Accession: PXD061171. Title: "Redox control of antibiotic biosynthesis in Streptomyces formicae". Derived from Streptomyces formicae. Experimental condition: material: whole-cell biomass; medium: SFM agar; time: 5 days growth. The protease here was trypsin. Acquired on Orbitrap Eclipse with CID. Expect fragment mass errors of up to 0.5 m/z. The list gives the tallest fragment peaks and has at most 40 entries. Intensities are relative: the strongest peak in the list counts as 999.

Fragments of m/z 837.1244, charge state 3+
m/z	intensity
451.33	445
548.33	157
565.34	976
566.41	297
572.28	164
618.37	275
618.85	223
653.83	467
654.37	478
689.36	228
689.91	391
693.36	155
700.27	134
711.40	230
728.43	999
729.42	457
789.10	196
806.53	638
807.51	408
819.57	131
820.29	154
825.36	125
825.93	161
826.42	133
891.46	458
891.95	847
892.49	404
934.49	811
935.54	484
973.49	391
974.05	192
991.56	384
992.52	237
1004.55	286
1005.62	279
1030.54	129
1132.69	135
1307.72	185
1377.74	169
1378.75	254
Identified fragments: {"451.33": "y1", "548.33": "y2-NH3", "565.34": "y2", "566.41": "y2 iso1", "618.37": "b9++", "653.83": "b10++", "689.36": "b11++", "693.36": "b4", "711.40": "y9++ or y3-NH3", "728.43": "y3", "729.42": "y3 iso1", "806.53": "b5", "807.51": "b5 iso1", "825.93": "b13-H2O++", "891.95": "b14++", "934.49": "b6", "935.54": "b6 iso1", "973.49": "b15++ or b7-H2O", "991.56": "b7", "992.52": "b7 iso1", "1004.55": "y5", "1132.69": "y6", "1377.74": "b11"}
Potential peptides: {"(tmtpro)-TTDAIQGPFAAQYLYNK(tmtpro)": "confident"}
Monoisotopic mass: 2508.3510 Da; Share of listed intensity explained: 71%; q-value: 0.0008; From protein: Branched-chain amino acid ABC transporter, amino acid-binding protein (KY5_1964, A0A291Q5U5); Species: Streptomyces formicae; Measured neutral mass: 2508.351 Da; Cleavage: one end was not made by the enzyme